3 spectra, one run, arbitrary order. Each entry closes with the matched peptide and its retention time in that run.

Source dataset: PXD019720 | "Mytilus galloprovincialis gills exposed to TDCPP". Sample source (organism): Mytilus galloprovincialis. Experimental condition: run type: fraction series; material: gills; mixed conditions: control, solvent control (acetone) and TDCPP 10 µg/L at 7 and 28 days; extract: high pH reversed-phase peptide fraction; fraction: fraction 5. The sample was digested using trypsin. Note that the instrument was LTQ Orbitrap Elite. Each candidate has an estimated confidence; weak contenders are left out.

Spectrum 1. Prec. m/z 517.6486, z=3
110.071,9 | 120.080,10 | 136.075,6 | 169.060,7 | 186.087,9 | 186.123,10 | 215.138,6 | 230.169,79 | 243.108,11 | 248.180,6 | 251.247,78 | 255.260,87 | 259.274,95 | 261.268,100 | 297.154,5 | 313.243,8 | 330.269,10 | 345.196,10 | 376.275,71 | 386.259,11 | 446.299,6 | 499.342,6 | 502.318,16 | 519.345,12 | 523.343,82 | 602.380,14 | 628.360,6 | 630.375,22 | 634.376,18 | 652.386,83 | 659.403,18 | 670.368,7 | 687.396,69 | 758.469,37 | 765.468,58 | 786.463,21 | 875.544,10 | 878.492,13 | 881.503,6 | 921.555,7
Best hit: SK(tmt)GQGVIEFK(tmt) (firm)
Matched peaks: y3 at 652.386 | y2 at 523.343 | cleaved tag at 230.169 | y1 at 376.275 | b5 at 687.396 | y4 at 765.468 | a6 at 758.469 | b4 at 630.375 | b6 at 786.463 | y3-H2O at 634.376 | a5 at 659.403 | b3 at 502.318 | a4 at 602.380 | internal-GQG at 243.108 | imm(F) at 120.080 | internal-GQ at 186.087 | y6 at 921.555 | b5-NH3 at 670.368
RT (min): 84.4

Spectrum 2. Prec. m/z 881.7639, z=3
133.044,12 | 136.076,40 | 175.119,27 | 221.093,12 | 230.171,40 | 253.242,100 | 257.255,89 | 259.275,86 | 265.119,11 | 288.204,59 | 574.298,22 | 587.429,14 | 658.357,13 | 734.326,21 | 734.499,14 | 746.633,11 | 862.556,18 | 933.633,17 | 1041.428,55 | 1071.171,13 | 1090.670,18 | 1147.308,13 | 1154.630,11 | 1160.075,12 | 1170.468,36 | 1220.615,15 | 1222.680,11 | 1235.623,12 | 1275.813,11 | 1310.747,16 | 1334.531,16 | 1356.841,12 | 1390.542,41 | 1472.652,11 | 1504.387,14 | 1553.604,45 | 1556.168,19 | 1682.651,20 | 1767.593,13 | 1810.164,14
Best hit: (tmt)-K(tmt)FAGVEYGYEC(cam)FC(cam)GNDLR (firm)
Matched peaks: y2 at 288.204 | y8 at 1041.428 | y12 at 1553.604 | y11 at 1390.542 | imm(Y) at 136.076 | cleaved tag at 230.171 | y9 at 1170.468 | y1 at 175.119 | y5 at 574.298 | y6 at 734.326 | y13 at 1682.651 | b6 at 1090.670 | b4 at 862.556 | b8 at 1310.747 | b2 at 734.499 | b1 at 587.429 | imm(C(cam)) at 133.044 | internal-YG at 221.093
RT (min): 141.8

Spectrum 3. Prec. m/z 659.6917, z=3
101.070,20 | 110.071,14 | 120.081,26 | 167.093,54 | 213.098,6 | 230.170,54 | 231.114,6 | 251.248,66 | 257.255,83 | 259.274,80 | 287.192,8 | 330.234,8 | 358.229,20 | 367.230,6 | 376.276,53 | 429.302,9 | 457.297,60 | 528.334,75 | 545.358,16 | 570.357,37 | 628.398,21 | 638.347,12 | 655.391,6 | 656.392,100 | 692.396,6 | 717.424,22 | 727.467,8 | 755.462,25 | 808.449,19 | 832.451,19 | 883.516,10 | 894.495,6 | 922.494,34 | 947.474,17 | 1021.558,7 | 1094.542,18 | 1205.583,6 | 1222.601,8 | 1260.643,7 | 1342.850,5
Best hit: (tmt)-GAVAQVQFDDFH(cam)K(tmt) (good)
Matched peaks: b5 at 656.392 | b4 at 528.334 | b3 at 457.297 | cleaved tag at 230.170 | y1 at 376.276 | y2 at 570.357 | imm(F) at 120.081 | b6 at 755.462 | y3 at 717.424 | a5 at 628.398 | imm(Q) at 101.070 | b2 at 358.229 | y4 at 832.451 | y6 at 1094.542 | y5 at 947.474 | imm(H) at 110.071 | b7 at 883.516 | a3 at 429.302 | y7 at 1222.601 | b1 at 287.192 | a6 at 727.467 | a2 at 330.234 | b10 at 1260.643 | y7-NH3 at 1205.583
RT (min): 118.3